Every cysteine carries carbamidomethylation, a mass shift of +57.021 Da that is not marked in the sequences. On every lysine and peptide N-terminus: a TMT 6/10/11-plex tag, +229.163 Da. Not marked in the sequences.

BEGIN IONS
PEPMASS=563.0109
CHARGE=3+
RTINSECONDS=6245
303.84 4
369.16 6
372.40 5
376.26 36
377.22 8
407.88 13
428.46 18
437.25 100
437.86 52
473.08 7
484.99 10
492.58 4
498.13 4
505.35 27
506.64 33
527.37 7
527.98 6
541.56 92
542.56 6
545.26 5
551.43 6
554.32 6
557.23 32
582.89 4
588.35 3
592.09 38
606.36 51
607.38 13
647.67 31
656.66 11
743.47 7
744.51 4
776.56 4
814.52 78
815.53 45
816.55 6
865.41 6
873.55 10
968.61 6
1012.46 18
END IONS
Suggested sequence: QFTLRHWLK
Probability correct: 0.80
Other possibilities: SGGRKHTEK - 0.05
The fragments do not clearly separate these candidates.
Ion assignments (first sequence):
- y6++, 541.56
- b3+, 606.36
- y7++, 592.09
- y1+, 376.26
- b6++, 506.64
- prec-H2O+++, 557.23
- b2+, 505.35
- b6+, 1012.46
- b3+ iso1, 607.38
- b8++ or y8-H2O++, 656.66
- y5++, 484.99
- y1+ iso1, 377.22
- y5+, 968.61
- y7-H2O++, 582.89
- b3-H2O+, 588.35

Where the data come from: Sample organism: Homo sapiens. Recorded for this sample: fraction: 2. The proteins were cleaved with trypsin. For these measurements the instrument was Orbitrap Fusion Lumos and fragmentation was done by CID. Low-resolution MS/MS; allow 0.5 m/z on fragment masses.